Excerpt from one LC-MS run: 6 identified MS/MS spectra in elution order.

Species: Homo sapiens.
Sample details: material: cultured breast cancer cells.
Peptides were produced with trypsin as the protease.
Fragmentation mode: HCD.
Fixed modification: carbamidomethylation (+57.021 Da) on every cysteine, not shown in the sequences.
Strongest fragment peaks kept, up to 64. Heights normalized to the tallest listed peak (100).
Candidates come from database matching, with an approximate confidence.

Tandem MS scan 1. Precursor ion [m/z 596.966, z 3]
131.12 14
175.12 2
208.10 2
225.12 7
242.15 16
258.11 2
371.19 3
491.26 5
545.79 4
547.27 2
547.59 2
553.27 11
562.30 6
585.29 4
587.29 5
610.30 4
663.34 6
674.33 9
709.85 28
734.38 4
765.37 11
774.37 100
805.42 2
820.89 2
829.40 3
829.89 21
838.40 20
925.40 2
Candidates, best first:
1. LQEAQEREAATASQTR | 99%
Modified residues: none | Source protein: Serine/threonine-protein kinase MRCK gamma (CDC42BPG, Q6DT37) | Position in protein: 526-541
Fragment matches:
175.12 y1
491.26 y4
562.30 y5
663.34 y6
734.38 y7
805.42 y8
545.79 y10++
610.30 y11++
674.33 y12++
709.85 y13++
774.37 y14++
838.40 y15++
242.15 b2
371.19 b3
765.37 y14-H2O++
829.40 y15-H2O++
829.89 y15-NH3++
225.12 b2-NH3
553.27 b5-NH3
258.11 int(QE)

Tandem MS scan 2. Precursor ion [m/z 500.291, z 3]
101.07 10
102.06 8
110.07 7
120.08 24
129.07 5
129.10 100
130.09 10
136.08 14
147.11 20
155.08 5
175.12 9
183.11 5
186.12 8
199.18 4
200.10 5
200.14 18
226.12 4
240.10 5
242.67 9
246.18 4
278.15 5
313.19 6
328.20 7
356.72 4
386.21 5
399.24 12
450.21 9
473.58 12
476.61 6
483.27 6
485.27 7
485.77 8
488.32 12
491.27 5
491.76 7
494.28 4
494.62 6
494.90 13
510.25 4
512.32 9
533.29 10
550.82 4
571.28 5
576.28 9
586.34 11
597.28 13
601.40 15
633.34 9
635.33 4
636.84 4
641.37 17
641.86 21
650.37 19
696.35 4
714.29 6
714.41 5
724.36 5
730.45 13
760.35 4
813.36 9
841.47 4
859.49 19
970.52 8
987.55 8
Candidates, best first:
1. AKQAIQEELNKVK | 99%
Modified residues: none | Source protein: Serine/threonine-protein kinase MRCK alpha (CDC42BPA, Q5VT25) | Position in protein: 892-904
Fragment matches:
147.11 y1
246.18 y2
488.32 y4
601.40 y5
730.45 y6
859.49 y7
987.55 y8
494.28 y8++
550.82 y9++
586.34 y10++
650.37 y11++
714.41 y12++
476.61 y12+++
200.14 b2
328.20 b3
399.24 b4
512.32 b5
129.10 y1-H2O
130.09 y1-NH3
356.72 y6-H2O++
841.47 y7-H2O
970.52 y8-NH3
485.27 y8-H2O++
485.77 y8-NH3++
641.37 y11-H2O++
641.86 y11-NH3++
183.11 b2-NH3
494.62 parent-NH3+++
200.10 int(QA)
313.19 int(QAI)
101.07 immonium Q
102.06 immonium E

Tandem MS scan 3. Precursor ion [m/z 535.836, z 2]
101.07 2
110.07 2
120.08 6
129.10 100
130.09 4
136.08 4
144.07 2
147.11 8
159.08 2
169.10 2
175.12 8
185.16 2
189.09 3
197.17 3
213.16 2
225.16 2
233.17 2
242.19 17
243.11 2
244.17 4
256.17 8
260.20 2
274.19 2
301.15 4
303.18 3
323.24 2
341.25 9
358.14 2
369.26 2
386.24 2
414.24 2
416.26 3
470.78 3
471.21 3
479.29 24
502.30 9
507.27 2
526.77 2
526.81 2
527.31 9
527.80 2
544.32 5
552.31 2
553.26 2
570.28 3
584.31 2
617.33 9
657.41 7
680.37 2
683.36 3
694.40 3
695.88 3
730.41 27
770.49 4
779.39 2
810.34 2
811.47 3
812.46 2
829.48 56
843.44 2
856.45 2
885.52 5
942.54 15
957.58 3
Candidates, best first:
1. IKVLDNQIK | 90%
Modified residues: none | Source protein: Citron Rho-interacting kinase (CIT, O14578) | Position in protein: 725-733
Fragment matches:
147.11 y1
260.20 y2
502.30 y4
617.33 y5
730.41 y6
829.48 y7
479.29 y8++
242.19 b2
341.25 b3
811.47 b7
129.10 y1-H2O
130.09 y1-NH3
812.46 y7-NH3
470.78 y8-NH3++
225.16 b2-NH3
323.24 b3-H2O
185.16 int(VL-CO)
213.16 int(VL)
243.11 int(NQ)
358.14 int(DNQ)
101.07 immonium Q
Likely interfering peptide: KGDIIQLQR/2 at m/z 535.82, with y1 175.12, b3 301.15, y2 303.18, b4 414.24, y3 416.26, y4 544.32, y5 657.41, y6 770.49, y7 885.52, y8 942.54

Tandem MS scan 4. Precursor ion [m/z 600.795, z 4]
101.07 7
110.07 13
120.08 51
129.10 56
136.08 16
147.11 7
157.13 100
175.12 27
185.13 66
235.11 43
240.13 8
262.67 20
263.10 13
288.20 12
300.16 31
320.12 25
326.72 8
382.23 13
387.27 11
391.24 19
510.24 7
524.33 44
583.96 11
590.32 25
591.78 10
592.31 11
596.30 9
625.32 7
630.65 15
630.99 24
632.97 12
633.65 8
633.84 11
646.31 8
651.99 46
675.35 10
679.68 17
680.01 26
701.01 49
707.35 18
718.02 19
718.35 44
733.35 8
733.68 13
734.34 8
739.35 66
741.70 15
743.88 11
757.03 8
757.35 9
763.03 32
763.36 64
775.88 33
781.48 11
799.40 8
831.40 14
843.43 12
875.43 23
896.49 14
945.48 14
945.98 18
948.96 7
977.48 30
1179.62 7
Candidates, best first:
1. LADFGFAQHM[+15.9949]SPWDEKHVLR | 99%
Modified residues: oxidation on M10 | Source protein: Serine/threonine-protein kinase ULK3 (ULK3, Q6PHR2) | Position in protein: 155-174
Fragment matches:
175.12 y1
288.20 y2
387.27 y3
524.33 y4
262.67 y4++
326.72 y5++
781.48 y6
391.24 y6++
896.49 y7
1179.62 y9
590.32 y9++
633.84 y10++
707.35 y11++
775.88 y12++
875.43 y14++
583.96 y14+++
948.96 y15++
632.97 y15+++
977.48 y16++
651.99 y16+++
701.01 y17+++
739.35 y18+++
763.03 y19+++
185.13 b2
300.16 b3
382.23 y6-H2O++
625.32 y10-NH3++
675.35 y11-CH4SO++
743.88 y12-CH4SO++
831.40 y13-NH3++
843.43 y14-CH4SO++
945.48 y16-CH4SO++
157.13 a2
596.30 parent-H2O++++
235.11 int(DF-CO)
263.10 int(DF)
320.12 int(DFG)
101.07 immonium Q
110.07 immonium H
120.08 immonium F
763.36 y19+++ isotope
945.98 y16-CH4SO++ isotope

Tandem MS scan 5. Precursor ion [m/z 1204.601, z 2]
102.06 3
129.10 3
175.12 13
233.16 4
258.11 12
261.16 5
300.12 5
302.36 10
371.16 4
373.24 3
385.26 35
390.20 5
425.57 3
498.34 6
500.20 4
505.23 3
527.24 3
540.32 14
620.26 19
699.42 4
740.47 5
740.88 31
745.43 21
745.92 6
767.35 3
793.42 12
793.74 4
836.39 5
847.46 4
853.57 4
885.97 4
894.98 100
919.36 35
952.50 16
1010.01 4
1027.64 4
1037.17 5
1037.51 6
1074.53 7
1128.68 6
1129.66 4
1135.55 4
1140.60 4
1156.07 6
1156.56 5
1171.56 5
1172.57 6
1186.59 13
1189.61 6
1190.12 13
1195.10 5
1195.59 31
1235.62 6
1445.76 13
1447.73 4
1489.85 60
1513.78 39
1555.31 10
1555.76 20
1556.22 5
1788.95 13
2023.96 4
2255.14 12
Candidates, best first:
1. FLEDDPSDPTYTSSLGGKIPIR | 99%
Modified residues: none | Source protein: Ephrin type-B receptor 3 (EPHB3, P54753) | Position in protein: 782-803
Fragment matches:
175.12 y1
385.26 y3
498.34 y4
740.47 y7
853.57 y8
1027.64 y10
1128.68 y11
1489.85 y14
745.43 y14++
1788.95 y17
894.98 y17++
952.50 y18++
1010.01 y19++
1074.53 y20++
261.16 b2
390.20 b3
505.23 b4
620.26 b5
919.36 b8
2023.96 b19
885.97 y17-H2O++
233.16 a2
1195.59 parent-H2O++
300.12 int(DPS)
102.06 immonium E

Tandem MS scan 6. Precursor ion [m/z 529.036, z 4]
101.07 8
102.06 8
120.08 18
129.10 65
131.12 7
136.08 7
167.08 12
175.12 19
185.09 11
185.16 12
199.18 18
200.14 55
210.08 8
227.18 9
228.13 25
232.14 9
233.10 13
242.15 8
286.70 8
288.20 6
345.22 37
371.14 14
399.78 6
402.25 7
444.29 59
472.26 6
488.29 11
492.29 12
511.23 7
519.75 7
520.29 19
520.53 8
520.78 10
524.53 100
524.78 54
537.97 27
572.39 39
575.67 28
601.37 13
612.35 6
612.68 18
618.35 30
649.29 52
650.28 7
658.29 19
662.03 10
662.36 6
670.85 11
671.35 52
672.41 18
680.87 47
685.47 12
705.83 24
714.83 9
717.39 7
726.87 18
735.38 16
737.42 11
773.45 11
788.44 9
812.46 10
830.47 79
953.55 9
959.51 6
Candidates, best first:
1. EMQLHREDFEIIKVIGR | 99%
Modified residues: none | Source protein: Serine/threonine-protein kinase MRCK beta (CDC42BPB, Q9Y5S2) | Position in protein: 68-84
Fragment matches:
175.12 y1
232.14 y2
345.22 y3
444.29 y4
572.39 y5
286.70 y5++
685.47 y6
399.78 y7++
492.29 y12+++
537.97 y13+++
575.67 y14+++
618.35 y15+++
662.03 y16+++
658.29 b10++
714.83 b11++
371.14 b3-H2O
511.23 b8-H2O++
649.29 b10-H2O++
705.83 b11-H2O++
102.06 a1
233.10 a2
524.53 parent-H2O++++
524.78 parent-NH3++++
242.15 int(QL)
101.07 immonium Q
120.08 immonium F
Likely interfering peptide: LLSSVKEISDIVQR/3 at m/z 529.64, with b2 227.18, y3 402.25, y6 717.39, y7 830.47, y8 959.51